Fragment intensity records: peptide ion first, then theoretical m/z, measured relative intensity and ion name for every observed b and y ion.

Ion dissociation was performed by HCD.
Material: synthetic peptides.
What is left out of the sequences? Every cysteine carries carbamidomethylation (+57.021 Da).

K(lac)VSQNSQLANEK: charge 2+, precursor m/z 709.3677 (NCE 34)
147.113 / 42 (y(1))
300.192 / 23 (b(2))
387.224 / 11 (b(3))
390.198 / 20 (y(3))
461.235 / 23 (y(4))
574.320 / 19 (y(5))
789.410 / 18 (y(7))
903.453 / 27 (y(8))
1031.512 / 13 (y(9))
1118.544 / 100 (y(10))
1217.612 / 17 (y(11))

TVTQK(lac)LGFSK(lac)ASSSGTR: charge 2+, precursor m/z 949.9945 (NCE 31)
175.119 / 19 (y(1))
201.123 / 25 (b(2))
276.167 / 5 (y(2))
302.171 / 9 (b(3))
333.188 / 3 (y(3))
420.220 / 8 (y(4))
430.230 / 26 (b(4))
507.252 / 8 (y(5))
594.284 / 28 (y(6))
630.346 / 21 (b(5))
665.321 / 18 (y(7))
735.383 / 1 (y(13)++)
740.388 / 1 (b(13)++)
743.430 / 2 (b(6))
783.904 / 2 (b(14)++)
799.413 / 4 (y(14)++)
800.451 / 5 (b(7))
865.437 / 14 (y(8))
947.520 / 3 (b(8))
952.469 / 36 (y(9))
1099.538 / 30 (y(10))
1156.559 / 100 (y(11))
1269.643 / 57 (y(12))
1305.705 / 1 (b(11))
1469.759 / 22 (y(13))
1597.818 / 2 (y(14))
1698.866 / 2 (y(15))

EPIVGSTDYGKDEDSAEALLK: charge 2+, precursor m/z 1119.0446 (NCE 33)
147.113 / 49 (y(1))
227.103 / 51 (b(2))
260.197 / 100 (y(2))
340.187 / 39 (b(3))
373.281 / 50 (y(3))
439.255 / 29 (b(4))
444.318 / 53 (y(4))
573.361 / 24 (y(5))
731.430 / 49 (y(7))
846.457 / 23 (y(8))
899.921 / 27 (y(17)++)
949.455 / 19 (y(18)++)
975.499 / 29 (y(9))
1090.526 / 42 (y(10))
1275.643 / 62 (y(12))
1438.706 / 35 (y(13))
1553.733 / 30 (y(14))
1798.834 / 60 (y(17))
1897.903 / 20 (y(18))

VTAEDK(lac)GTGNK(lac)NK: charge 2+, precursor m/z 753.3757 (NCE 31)
147.113 / 18 (y(1))
201.123 / 42 (b(2))
261.156 / 29 (y(2))
272.160 / 9 (b(3))
367.196 / 1 (y(6)++)
401.203 / 10 (b(4))
437.711 / 1 (b(8)++)
461.272 / 18 (y(3))
495.764 / 5 (y(8)++)
516.230 / 18 (b(5))
523.243 / 1 (b(10)++)
553.278 / 8 (y(9)++)
575.315 / 11 (y(4))
617.799 / 2 (y(10)++)
632.336 / 37 (y(5))
653.318 / 6 (y(11)++)
680.323 / 1 (b(12)++)
703.842 / 4 (y(12)++)
716.346 / 8 (b(6))
733.384 / 25 (y(6))
773.368 / 11 (b(7))
790.405 / 100 (y(7))
874.415 / 2 (b(8))
990.521 / 33 (y(8))
1045.480 / 3 (b(10))
1105.548 / 40 (y(9))
1234.591 / 25 (y(10))
1245.596 / 3 (b(11))
1305.628 / 23 (y(11))
1406.676 / 3 (y(12))

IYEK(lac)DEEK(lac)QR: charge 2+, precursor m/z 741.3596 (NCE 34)
175.119 / 100 (y(1))
277.155 / 13 (b(2))
303.178 / 9 (y(2))
503.294 / 9 (y(3))
603.286 / 4 (y(8)++)
632.336 / 11 (y(4))
761.379 / 19 (y(5))
876.406 / 33 (y(6))
1076.522 / 30 (y(7))
1205.564 / 38 (y(8))
1368.628 / 9 (y(9))

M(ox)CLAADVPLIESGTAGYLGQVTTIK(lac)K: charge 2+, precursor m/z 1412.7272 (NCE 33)
347.229 / 100 (y(2))
460.313 / 44 (y(3))
662.408 / 56 (y(5))
1724.906 / 62 (y(16))

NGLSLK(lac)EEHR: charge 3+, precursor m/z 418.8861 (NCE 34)
156.593 / 4 (y(2)++)
172.072 / 19 (b(2))
175.119 / 89 (y(1))
285.156 / 9 (b(3))
285.635 / 2 (y(4)++)
312.178 / 47 (y(2))
372.188 / 2 (b(4))
385.693 / 56 (y(5)++)
441.220 / 32 (y(3))
442.235 / 19 (y(6)++)
485.751 / 24 (y(7)++)
570.263 / 84 (y(4))
770.379 / 100 (y(5))
883.463 / 14 (y(6))
970.495 / 18 (y(7))

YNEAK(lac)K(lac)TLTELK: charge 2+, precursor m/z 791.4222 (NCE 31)
147.113 / 74 (y(1))
260.197 / 42 (y(2))
278.114 / 100 (b(2))
389.239 / 13 (y(3))
407.156 / 52 (b(3))
478.193 / 25 (b(4))
490.240 / 1 (b(7)++)
490.287 / 29 (y(4))
552.829 / 11 (y(8)++)
597.306 / 24 (b(9)++)
603.371 / 22 (y(5))
652.869 / 1 (y(10)++)
678.309 / 26 (b(5))
704.419 / 73 (y(6))
718.369 / 3 (b(11)++)
878.425 / 5 (b(6))
904.535 / 69 (y(7))
979.473 / 2 (b(7))
1092.557 / 2 (b(8))
1104.651 / 30 (y(8))
1175.688 / 44 (y(9))
1304.731 / 26 (y(10))
1418.774 / 1 (y(11))

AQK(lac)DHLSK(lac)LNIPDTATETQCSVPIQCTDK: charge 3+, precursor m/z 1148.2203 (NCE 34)
147.113 / 17 (y(1))
262.140 / 7 (y(2))
640.336 / 11 (b(10)++)
652.305 / 12 (b(5))
696.878 / 9 (b(11)++)
765.389 / 26 (b(6))
852.421 / 19 (b(7))
1052.537 / 34 (b(8))
1165.621 / 45 (b(9))
1196.062 / 10 (y(21)++)
1279.664 / 59 (b(10))
1392.748 / 100 (b(11))

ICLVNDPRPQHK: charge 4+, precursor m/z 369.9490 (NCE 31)
147.113 / 16 (y(1))
254.817 / 22 (y(6)+++)
274.122 / 37 (b(2))
284.172 / 5 (y(2))
333.196 / 4 (y(5)++)
364.197 / 2 (y(9)+++)
381.722 / 100 (y(6)++)
387.206 / 24 (b(3))
412.230 / 1 (y(3))
439.236 / 3 (y(7)++)
444.228 / 1 (b(11)+++)
486.274 / 6 (b(4))
496.257 / 7 (y(8)++)
509.283 / 6 (y(4))
545.791 / 4 (y(9)++)
600.317 / 3 (b(5))
602.333 / 1 (y(10)++)
665.384 / 1 (y(5))
682.349 / 1 (y(11)++)
715.344 / 5 (b(6))
762.437 / 4 (y(6))
991.507 / 1 (y(8))

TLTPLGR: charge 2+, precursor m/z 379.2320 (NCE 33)
175.119 / 58 (y(1))
215.139 / 44 (b(2))
221.642 / 28 (y(4)++)
232.140 / 15 (y(2))
272.166 / 2 (y(5)++)
316.187 / 3 (b(3))
345.224 / 34 (y(3))
442.277 / 100 (y(4))
543.325 / 63 (y(5))
656.409 / 3 (y(6))